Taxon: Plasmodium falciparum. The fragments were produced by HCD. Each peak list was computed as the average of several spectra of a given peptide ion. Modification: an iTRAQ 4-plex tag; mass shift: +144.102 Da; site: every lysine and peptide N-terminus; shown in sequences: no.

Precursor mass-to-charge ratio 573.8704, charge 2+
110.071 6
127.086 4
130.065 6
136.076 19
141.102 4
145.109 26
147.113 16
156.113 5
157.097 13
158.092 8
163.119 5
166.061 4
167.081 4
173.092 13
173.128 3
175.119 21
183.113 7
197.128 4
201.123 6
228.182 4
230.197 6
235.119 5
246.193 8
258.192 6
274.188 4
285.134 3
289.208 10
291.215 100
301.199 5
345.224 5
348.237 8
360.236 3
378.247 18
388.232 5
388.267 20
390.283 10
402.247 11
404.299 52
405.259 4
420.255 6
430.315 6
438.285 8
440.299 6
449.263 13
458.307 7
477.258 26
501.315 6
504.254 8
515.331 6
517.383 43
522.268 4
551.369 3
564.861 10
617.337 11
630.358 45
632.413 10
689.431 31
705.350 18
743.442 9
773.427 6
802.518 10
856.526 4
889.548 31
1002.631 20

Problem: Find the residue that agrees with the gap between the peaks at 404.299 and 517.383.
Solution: The gap comes to 113.084. The residue that fits is leucine or isoleucine (L/I), residue mass 113.084.

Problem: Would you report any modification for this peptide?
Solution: No, none to report.

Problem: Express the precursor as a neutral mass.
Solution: The expression (m/z − 1.00728) × 2 evaluates to 1145.726 Da.

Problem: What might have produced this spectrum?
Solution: LSLGDILK, near certain

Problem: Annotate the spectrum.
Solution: 291.215 (y1) | 404.299 (y2) | 517.383 (y3) | 632.413 (y4) | 689.431 (y5) | 802.518 (y6) | 889.548 (y7) | 258.192 (b1) | 345.224 (b2) | 458.307 (b3) | 515.331 (b4) | 630.358 (b5) | 743.442 (b6) | 856.526 (b7) | 274.188 (y1-NH3) | 440.299 (b3-H2O) | 230.197 (a1) | 430.315 (a3) | 564.861 (p-H2O²⁺) | 173.128 (int(SL-CO)) | 183.113 (int(SL-H2O)) | 201.123 (int(SL)) | 145.109 (whole tag)

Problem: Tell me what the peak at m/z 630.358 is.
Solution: m/z 630.358 is labelled b5, which refers to the first 5 residues (LSLGD), charge 1+.

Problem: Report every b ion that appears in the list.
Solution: b1, b2, b3, b4, b5, b6 and b7.